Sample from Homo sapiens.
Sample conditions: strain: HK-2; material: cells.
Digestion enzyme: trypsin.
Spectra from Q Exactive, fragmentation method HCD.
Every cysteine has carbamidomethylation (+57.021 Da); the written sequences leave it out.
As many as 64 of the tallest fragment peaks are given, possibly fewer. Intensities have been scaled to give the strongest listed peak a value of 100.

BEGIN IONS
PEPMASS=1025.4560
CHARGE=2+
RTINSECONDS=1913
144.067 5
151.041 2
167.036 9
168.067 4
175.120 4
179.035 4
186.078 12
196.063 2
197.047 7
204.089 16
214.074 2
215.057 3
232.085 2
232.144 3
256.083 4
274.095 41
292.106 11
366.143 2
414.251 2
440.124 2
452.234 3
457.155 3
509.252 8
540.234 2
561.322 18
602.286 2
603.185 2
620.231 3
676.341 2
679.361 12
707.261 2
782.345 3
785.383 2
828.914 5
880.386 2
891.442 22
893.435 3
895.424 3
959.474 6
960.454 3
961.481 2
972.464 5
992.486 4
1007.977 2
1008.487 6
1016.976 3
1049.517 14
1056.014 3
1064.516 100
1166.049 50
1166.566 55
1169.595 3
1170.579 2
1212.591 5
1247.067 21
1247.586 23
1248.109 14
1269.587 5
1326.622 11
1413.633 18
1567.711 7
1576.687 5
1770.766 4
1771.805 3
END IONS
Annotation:
175.120 y1
232.144 y2
452.234 y4
457.155 b5-NH3
509.252 y5
620.231 b6-NH3
679.361 y7
707.261 b7-NH3
891.442 y9
992.486 y10
1049.517 y11
1212.591 y12
1269.587 y13
1326.622 y14
1413.633 y15
1576.687 y16
Top candidate: GMGNNYSGGYGTPDGLGGYGR
How sure: near certain
Mods: none
Elemental formula: C86H124N26O31S
Calculated mass: 2048.8647 Da
Precursor error: +16.0 ppm
Explained intensity: 20%
Cleavages seen: 13 of 20
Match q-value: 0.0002
Source protein: Heterogeneous nuclear ribonucleoprotein H3 (HNRNPH3, P31942)
Precursor neutral mass: 2048.897 Da
Termini: one end was not made by the enzyme
Order not shown by the fragments: G1-N5, P13-D14, G15-L16, G18-Y19